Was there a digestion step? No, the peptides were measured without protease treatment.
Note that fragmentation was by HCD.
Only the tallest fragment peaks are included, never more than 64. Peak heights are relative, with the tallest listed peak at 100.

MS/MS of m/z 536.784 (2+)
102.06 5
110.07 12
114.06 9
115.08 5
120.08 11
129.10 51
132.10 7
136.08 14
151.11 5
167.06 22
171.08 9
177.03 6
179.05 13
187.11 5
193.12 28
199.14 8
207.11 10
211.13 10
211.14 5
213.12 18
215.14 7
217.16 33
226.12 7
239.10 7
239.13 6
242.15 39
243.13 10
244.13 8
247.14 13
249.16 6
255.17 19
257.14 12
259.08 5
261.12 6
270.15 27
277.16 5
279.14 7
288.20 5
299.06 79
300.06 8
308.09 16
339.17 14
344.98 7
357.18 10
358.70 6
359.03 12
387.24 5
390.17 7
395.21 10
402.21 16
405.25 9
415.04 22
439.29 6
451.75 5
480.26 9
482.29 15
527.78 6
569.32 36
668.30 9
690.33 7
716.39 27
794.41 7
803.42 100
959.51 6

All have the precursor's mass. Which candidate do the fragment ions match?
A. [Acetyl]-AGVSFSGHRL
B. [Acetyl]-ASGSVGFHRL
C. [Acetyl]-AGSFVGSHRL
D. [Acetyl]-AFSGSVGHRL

A - [Acetyl]-AGVSFSGHRL. Matched b and y ions stand at 15 for A, 5 for B, 8 for C and 7 for D.

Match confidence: very strong
Assignments:
110.07,immonium H
114.06,b1
120.08,immonium F
132.10,y1
171.08,b2
226.12,GVS-H2O internal
242.15,a3
244.13,GVS internal
270.15,b3
288.20,y2
339.17,b4-H2O
357.18,b4
358.70,y6²⁺
402.21,y7²⁺
451.75,y8²⁺
480.26,y9²⁺
482.29,y4
527.78,precursor-H2O²⁺
569.32,y5
716.39,y6
803.42,y7
959.51,y9